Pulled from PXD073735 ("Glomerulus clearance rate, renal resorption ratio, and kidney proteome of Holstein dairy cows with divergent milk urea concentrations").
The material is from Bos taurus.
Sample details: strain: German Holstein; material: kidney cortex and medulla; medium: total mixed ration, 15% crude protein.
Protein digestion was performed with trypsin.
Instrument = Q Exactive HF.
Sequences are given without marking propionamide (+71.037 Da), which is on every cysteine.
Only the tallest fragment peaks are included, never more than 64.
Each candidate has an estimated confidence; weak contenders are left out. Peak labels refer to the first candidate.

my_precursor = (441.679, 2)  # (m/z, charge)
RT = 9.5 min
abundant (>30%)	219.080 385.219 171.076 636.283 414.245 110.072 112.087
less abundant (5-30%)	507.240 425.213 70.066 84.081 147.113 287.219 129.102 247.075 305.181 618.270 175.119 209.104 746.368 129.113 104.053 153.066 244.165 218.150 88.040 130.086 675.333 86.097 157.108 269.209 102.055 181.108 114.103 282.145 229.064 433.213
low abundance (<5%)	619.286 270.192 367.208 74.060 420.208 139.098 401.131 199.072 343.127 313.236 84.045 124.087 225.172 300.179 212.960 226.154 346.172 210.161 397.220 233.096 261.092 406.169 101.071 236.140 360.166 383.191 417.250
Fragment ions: 147.113 y1 | 218.150 y2 | 305.181 y3 | 420.208 y4 | 507.240 y5 | 636.283 y6 | 247.075 b2 | 129.102 y1-H2O | 130.086 y1-NH3 | 618.270 y6-H2O | 229.064 b2-H2O | 88.040 a1 | 219.080 a2 | 84.045 imm. E-H2O | 84.081 imm. K-NH3 | 102.055 imm. E | 104.053 imm. M
Call: DMESDSAK, probability 99%
Modifications: none
Chemical formula: C33H55N9O17S
Calculated mass: 881.3437 Da
Explained intensity: 38%
Backbone bonds with an ion: 6 of 7
Taxon: Bos taurus
Neutral mass: 881.343 Da
Order not fixed by the main ion series: D1-M2